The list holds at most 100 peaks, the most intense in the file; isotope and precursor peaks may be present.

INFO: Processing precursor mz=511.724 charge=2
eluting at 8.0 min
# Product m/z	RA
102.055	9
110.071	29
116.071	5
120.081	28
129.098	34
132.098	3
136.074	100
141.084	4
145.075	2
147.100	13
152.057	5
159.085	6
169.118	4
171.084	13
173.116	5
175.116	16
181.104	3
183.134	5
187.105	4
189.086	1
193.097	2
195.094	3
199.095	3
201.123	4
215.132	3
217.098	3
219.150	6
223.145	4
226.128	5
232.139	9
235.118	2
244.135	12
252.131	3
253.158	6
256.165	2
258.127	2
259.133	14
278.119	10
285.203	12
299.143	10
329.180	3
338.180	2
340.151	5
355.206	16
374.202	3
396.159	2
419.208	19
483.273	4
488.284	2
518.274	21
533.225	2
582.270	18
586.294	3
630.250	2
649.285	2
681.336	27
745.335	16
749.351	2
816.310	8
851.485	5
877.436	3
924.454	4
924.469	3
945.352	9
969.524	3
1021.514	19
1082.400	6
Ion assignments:
175.116 y1
419.208 y3
582.270 y4
745.335 y5
278.119 b3
518.274 y4-CH4SO
681.336 y5-CH4SO
136.074 imm Y
Best hit: GGYYYPM(+15.99)R
Confidence: 0.80
Other possibilities: GGYYYP(+15.99)MR (0.15)

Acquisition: Proteins were digested with trypsin.